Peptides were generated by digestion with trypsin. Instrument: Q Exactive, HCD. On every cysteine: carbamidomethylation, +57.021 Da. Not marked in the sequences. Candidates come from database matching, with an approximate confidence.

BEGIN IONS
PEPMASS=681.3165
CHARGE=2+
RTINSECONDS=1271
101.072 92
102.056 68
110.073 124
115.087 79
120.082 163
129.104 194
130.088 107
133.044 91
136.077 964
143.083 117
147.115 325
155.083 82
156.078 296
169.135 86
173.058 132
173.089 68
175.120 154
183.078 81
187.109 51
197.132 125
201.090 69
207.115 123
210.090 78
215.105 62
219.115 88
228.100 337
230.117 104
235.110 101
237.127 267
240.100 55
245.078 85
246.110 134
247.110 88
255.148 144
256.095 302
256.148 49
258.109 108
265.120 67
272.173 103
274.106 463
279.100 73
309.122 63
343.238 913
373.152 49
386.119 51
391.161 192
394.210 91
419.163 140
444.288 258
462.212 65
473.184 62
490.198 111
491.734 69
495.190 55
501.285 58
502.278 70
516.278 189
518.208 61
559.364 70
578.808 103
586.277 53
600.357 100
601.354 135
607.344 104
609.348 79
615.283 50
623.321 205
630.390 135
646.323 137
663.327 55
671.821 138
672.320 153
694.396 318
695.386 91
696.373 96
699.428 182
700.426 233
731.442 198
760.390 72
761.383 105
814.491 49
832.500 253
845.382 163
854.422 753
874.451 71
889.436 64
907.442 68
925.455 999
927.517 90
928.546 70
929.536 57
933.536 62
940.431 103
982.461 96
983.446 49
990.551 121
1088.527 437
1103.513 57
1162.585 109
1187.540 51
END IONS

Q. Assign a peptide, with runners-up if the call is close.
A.
  DGTYACSYTPVK 99%

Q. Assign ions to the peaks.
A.
147.115  y1
343.238  y3
444.288  y4
694.396  y6
854.422  y7
925.455  y8
1088.527  y9
173.058  b2
274.106  b3
129.104  y1-18
130.088  y1-17
907.442  y8-18
586.277  y10-18^2
615.283  y11-17^2
256.095  b3-18
419.163  b4-18
490.198  b5-18
246.110  a3
169.135  PV-28 internal
197.132  PV internal
207.115  YA-28 internal
235.110  YA internal
237.127  TY-28 internal
247.110  TY-18 internal
265.120  TY internal
133.044  immonium C(cam)
136.077  immonium Y